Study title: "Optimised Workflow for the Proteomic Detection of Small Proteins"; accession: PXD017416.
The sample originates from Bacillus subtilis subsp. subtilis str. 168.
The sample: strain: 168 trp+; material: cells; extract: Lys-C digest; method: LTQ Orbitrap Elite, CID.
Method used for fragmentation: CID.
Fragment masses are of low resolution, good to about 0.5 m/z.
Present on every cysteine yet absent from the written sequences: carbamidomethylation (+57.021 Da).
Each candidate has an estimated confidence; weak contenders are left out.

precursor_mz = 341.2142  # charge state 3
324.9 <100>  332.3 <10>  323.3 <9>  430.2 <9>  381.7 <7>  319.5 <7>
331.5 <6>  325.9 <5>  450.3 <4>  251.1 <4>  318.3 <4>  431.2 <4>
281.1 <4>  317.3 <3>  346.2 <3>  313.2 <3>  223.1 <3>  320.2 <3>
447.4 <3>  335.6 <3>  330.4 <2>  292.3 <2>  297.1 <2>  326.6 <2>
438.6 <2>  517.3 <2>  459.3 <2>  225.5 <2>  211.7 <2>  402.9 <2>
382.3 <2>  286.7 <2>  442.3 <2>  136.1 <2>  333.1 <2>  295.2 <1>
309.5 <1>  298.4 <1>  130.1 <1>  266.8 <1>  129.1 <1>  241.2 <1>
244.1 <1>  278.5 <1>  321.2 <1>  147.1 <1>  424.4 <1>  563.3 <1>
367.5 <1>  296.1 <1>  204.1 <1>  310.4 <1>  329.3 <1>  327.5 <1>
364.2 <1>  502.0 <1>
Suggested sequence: [+43.0058]-RIHLQALK
Probability: 85%
PTMs: carbamylation on the N-terminus
Calculated monoisotopic mass: 1020.6192 Da
Mass error: +1.5 ppm
Cleavages seen: 2 of 7
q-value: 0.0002
Assignments:
mz,ion
430.2,b7-NH3^2+
450.3,b3
459.3,y4